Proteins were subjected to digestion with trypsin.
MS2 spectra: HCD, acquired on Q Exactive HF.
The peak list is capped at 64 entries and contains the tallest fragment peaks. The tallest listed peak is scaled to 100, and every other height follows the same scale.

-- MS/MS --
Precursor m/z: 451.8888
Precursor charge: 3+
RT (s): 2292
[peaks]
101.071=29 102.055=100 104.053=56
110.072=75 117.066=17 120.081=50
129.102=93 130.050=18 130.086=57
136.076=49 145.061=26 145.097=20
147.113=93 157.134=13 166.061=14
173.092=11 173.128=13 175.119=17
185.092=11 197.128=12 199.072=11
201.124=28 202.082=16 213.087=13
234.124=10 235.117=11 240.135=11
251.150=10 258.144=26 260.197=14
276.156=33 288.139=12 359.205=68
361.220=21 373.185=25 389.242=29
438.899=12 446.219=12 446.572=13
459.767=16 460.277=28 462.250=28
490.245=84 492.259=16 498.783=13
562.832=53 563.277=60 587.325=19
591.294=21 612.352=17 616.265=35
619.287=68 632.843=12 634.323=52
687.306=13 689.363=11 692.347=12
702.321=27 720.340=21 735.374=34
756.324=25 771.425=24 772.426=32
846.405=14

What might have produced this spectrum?
RTTMETACALEK [99%]

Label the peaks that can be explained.
immonium E (102.055), y1 (147.113), y1-H2O (129.102), b4 (490.245), b5 (619.287), b3 (359.205), y1-NH3 (130.086), immonium M (104.053), y6 (634.323), y7 (735.374), y2 (276.156), y3 (389.242), y4 (460.277), a4 (462.250), b6-H2O (702.321), y2-H2O (258.144), b6 (720.340), a5 (591.294), internal-TA-CO (145.097), y8-H2O (846.405), internal-CAL (288.139), internal-TA (173.092)

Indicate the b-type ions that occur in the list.
b3, b4, b5 and b6.

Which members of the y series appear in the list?
y1, y2, y3, y4, y6 and y7.

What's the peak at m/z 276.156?
m/z 276.156 represents y2, namely the last 2 residues (EK), charge 1+.

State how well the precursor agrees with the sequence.
The theoretical m/z is 451.8882, which gives an error of +1.3 ppm.